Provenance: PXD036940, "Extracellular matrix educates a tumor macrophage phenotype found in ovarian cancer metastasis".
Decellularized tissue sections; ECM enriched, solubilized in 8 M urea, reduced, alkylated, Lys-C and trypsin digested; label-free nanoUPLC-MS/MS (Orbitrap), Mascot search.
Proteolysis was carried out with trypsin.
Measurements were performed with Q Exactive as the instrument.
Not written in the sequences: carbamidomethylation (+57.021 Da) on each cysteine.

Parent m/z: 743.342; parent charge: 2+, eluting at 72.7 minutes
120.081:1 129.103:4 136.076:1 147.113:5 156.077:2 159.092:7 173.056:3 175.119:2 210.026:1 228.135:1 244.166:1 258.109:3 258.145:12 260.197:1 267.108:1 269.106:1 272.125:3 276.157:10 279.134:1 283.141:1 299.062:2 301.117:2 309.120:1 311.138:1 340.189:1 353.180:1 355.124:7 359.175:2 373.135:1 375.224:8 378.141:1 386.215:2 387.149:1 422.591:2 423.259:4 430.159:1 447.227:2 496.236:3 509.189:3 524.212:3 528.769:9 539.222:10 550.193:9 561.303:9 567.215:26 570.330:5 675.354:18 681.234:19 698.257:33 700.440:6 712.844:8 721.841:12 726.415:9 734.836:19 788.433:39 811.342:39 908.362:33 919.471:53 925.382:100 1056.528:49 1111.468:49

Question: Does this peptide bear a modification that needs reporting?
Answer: Yes, it has carbamylation on the N-terminus.

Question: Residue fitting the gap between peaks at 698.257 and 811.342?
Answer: gap=113.085; residue=leucine or isoleucine (L/I); residue mass=113.084

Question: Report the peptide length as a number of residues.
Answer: Length: 11 residues.

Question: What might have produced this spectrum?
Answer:
- (carb)-EQEHMINWVEK (0.90)

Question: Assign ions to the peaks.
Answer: 129.103 y1-H2O, 147.113 y1, 159.092 imm. W, 173.056 b1, 228.135 int IN, 258.109 int QE, 258.145 y2-H2O, 267.108 int EH, 269.106 int HM, 276.157 y2, 301.117 b2, 359.175 int MIN, 375.224 y3, 430.159 b3, 496.236 int HMIN, 528.769 y8++, 539.222 a4, 550.193 b4-NH3, 561.303 y4, 567.215 b4, 675.354 y5, 681.234 b5-NH3, 698.257 b5, 734.836 precursor-NH3++, 788.433 y6, 811.342 b6, 908.362 b7-NH3, 919.471 y7, 925.382 b7, 1056.528 y8, 1111.468 b8

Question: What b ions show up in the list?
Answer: b1, b2, b3, b4, b5, b6, b7 and b8.

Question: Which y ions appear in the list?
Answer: y1, y2, y3, y4, y5, y6, y7 and y8.